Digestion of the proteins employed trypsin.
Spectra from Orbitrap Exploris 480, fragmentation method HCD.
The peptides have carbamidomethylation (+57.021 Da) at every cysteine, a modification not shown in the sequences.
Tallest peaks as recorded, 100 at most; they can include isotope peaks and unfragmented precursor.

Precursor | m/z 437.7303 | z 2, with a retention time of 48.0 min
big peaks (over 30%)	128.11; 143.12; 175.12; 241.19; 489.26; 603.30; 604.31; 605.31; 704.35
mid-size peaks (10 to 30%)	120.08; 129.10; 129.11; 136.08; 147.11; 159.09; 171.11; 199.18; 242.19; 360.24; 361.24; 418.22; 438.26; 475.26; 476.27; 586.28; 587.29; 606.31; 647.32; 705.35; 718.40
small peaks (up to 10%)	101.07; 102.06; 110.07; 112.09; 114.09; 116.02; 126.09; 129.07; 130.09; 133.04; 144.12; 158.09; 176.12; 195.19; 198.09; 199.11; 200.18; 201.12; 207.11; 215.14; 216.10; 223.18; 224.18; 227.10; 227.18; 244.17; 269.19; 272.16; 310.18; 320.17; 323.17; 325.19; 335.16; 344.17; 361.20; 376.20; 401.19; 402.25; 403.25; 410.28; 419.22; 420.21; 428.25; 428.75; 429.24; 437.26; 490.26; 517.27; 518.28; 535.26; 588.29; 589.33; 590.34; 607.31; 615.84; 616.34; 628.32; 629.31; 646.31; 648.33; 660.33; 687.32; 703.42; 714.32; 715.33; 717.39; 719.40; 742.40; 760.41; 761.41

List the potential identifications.
- GLTNAGWR: 0.99

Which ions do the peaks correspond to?
Imm-R-NH3 = 112.09; a2+ = 143.12; a2+ 13C = 144.12; y1-NH3+ = 158.09; Imm-W = 159.09; b2+ = 171.11; y1+ = 175.12; y1+ 13C = 176.12; a3+ = 244.17; b3+ = 272.16; y2+ = 361.20; y3-NH3+ = 401.19; y3+ = 418.22; y3+ 13C = 419.22; y4+ = 489.26; y4+ 13C = 490.26; y5-NH3+ = 586.28; y5+ = 603.30; y6-NH3+ = 687.32; y6+ = 704.35; y6+ 13C = 705.35

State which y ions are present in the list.
y1, y2, y3, y4, y5 and y6.

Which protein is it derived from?
Sarcosine dehydrogenase, mitochondrial (A0A8R2AUL4), residues 736 to 743.